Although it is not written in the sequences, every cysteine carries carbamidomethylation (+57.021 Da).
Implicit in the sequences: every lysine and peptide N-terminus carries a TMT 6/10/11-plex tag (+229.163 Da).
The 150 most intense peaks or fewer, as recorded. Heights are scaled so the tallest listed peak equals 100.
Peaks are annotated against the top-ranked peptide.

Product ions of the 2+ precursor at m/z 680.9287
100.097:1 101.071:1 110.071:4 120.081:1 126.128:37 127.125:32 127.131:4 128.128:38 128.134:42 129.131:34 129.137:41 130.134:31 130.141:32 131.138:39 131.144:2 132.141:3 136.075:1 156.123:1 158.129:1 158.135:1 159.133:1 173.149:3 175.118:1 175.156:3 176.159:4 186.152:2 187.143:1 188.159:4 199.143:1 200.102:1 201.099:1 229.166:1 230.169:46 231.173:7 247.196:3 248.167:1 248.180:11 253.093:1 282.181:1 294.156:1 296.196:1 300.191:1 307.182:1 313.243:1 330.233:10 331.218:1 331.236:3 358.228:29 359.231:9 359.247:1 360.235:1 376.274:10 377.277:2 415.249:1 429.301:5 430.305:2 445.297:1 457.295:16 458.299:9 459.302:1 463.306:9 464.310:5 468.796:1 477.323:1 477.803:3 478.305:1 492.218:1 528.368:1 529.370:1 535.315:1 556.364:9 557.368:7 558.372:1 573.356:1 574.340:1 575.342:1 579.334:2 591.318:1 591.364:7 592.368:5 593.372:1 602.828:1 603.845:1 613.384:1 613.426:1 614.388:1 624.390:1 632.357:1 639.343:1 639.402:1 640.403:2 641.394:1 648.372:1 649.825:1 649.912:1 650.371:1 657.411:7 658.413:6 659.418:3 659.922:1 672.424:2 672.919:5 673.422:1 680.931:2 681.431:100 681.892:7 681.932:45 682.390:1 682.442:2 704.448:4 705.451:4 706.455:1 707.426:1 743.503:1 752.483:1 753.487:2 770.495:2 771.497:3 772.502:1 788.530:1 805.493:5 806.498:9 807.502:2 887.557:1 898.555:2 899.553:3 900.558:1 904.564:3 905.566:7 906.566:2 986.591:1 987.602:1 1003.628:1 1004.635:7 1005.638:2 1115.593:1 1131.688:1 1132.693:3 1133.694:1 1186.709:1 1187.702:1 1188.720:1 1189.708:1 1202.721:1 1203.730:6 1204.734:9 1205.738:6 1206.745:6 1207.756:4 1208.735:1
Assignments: y1 +K at 376.274, y2 +S at 463.306, y3 +Q at 591.364, y4 +L at 704.448, y5 +T at 805.493, y6 +V at 904.564, y7 +V at 1003.628, b1 +Q at 358.228, b2 +V at 457.295, b3 +V at 556.364, b4 +T at 657.411, b5 +L at 770.495, b6 +Q at 898.555, y1-NH3 at 359.247, y2-H2O at 445.297, y3-H2O at 573.356, y3-NH3 at 574.340, b4-H2O at 639.402, b5-H2O at 752.483, a1 at 330.233, a2 at 429.301, a3 at 528.368, prec²⁺ at 680.931, internal VV at 199.143, internal VVT-H2O at 282.181, internal VVT at 300.191, Imm-Q at 101.071, intact tag at 230.169, reporter ion at 126.128, reporter ion at 127.125, reporter ion at 127.131, reporter ion at 128.128, reporter ion at 128.134, reporter ion at 129.131, reporter ion at 129.137, reporter ion at 130.134, reporter ion at 130.141, reporter ion at 131.138, reporter ion at 131.144, reporter ion 13C at 132.141, intact tag 13C at 231.173, a1 13C at 331.236, b1 13C at 359.231, b1 13C2 at 360.235, y1 13C at 377.277, a2 13C at 430.305, b2 13C at 458.299, b2 13C2 at 459.302, y2 13C at 464.310, a3 13C at 529.370, b3 13C at 557.368, b3 13C2 at 558.372, y3 13C at 592.368, y3 13C2 at 593.372, b4 13C at 658.413, b4 13C2 at 659.418
Best hit: QVVTLQSK [almost certain, 99%]
Mods: only the fixed ones; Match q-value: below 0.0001; Protein match: DNA mismatch repair protein Msh6 (Msh6, P54276); Protein positions: 886-893; Organism: Mus musculus

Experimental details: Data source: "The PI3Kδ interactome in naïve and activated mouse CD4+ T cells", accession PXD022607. Sample: Mus musculus. Conditions of this sample: material: CD4+ T cell blasts; extract: streptavidin affinity purification; mixed: p110δ-AviTag vs control pull-down, unstimulated vs TCR-stimulated. The proteins had been digested by trypsin. Acquisition: HCD on Q Exactive Plus.